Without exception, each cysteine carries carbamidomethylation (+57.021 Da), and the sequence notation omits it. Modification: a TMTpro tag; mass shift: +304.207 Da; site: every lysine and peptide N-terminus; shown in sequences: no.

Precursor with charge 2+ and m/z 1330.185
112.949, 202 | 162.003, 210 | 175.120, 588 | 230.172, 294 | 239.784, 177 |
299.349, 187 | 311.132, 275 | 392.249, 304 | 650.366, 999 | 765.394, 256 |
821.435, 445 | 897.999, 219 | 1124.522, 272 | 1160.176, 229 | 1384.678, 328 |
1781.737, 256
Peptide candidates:
1. SVNESLNNLFITEEDYQALR	highly likely, 90%
Mods: only the fixed ones
Elemental formula: C110[13C]7H184N28[15N]2O40
Matched intensity: 61%
Bond coverage: 7 of 19
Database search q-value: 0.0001
Precursor neutral mass: 2658.355 Da
Matched peaks:
y5 650.366
y1 175.120
b5 821.435
y11 1384.678
b1 392.249
y9 1124.522
y6 765.394

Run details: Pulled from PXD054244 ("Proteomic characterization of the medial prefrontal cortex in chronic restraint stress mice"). Species: Mus musculus. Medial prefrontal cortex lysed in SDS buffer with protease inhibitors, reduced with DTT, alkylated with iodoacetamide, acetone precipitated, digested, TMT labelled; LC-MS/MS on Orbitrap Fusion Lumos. Conditions of this sample: material: medial prefrontal cortex. Proteolytic enzyme: trypsin. The spectra were recorded on Orbitrap Fusion Lumos.